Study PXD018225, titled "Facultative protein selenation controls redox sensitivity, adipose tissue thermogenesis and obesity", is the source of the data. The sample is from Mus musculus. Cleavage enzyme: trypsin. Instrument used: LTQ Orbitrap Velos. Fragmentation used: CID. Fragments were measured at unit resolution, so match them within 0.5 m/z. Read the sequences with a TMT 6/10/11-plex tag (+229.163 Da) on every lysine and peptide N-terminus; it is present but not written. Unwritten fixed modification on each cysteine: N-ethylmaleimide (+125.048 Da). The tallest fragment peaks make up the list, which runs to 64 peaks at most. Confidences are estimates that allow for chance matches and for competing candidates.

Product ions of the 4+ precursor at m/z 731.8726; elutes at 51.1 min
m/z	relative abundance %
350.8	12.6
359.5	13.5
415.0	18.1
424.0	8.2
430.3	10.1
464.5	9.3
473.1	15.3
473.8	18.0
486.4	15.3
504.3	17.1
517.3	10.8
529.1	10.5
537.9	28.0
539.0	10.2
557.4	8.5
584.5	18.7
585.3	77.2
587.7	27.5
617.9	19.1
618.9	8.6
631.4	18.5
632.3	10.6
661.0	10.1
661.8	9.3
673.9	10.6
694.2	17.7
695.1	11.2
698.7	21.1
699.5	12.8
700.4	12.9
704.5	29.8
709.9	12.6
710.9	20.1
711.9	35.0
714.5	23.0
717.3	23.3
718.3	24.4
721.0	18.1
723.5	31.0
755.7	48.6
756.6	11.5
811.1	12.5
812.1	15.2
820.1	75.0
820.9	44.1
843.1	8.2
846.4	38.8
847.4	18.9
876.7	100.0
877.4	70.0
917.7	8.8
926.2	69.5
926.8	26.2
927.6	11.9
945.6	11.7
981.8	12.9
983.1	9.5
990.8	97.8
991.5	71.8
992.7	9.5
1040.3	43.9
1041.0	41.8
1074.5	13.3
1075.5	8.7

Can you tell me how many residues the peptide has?
A total of 23 residues.

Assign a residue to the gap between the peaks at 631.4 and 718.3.
A gap of 86.9 fits serine (S), residue mass 87.0.

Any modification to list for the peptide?
No, none to report.

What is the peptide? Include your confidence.
SISNSQVEVLENCGHSVVMERPR (prob. 0.99)

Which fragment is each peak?
557.4: y(4), 698.7: y(11)^2, 755.7: y(12)^2, 820.1: y(13)^2, 876.7: y(14)^2, 926.2: y(15)^2, 990.8: y(16)^2, 1040.3: y(17)^2, 430.3: b(2), 517.3: b(3), 631.4: b(4), 718.3: b(5), 846.4: b(6), 945.6: b(7), 1074.5: b(8), 700.4: b(5)-18, 847.4: b(6) isotope, 1075.5: b(8) isotope

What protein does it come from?
Monoacylglycerol lipase ABHD6 (Abhd6, Q8R2Y0), residues 292 to 314.